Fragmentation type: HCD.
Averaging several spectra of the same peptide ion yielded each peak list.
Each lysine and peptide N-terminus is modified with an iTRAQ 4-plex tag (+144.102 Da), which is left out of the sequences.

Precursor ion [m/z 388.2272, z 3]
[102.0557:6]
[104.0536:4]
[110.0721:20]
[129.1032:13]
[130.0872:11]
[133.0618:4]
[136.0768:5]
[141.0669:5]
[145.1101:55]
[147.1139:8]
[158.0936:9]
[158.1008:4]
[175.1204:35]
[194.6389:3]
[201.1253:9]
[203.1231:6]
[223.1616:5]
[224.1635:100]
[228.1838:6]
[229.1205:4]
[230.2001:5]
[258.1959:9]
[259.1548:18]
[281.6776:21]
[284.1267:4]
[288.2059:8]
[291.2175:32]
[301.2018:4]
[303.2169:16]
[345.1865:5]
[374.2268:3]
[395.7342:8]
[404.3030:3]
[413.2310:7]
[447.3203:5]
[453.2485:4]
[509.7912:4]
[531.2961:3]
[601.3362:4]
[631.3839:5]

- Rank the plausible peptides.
  - IDLDDKR, 99%

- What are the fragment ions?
  224.1635 -> y2²⁺, 145.1101 -> whole tag, 175.1204 -> y1, 281.6776 -> y3²⁺, 201.1253 -> DL-CO internal, 158.0936 -> y1-NH3, 258.1959 -> b1, 395.7342 -> y5²⁺, 447.3203 -> y2, 230.2001 -> a1, 601.3362 -> b4, 229.1205 -> DL internal, 453.2485 -> y6²⁺

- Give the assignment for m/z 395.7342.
  m/z 395.7342 is due to y5²⁺, that is, the last 5 residues (LDDKR), charge 2+.

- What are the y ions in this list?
  y1, y2, y3, y5 and y6.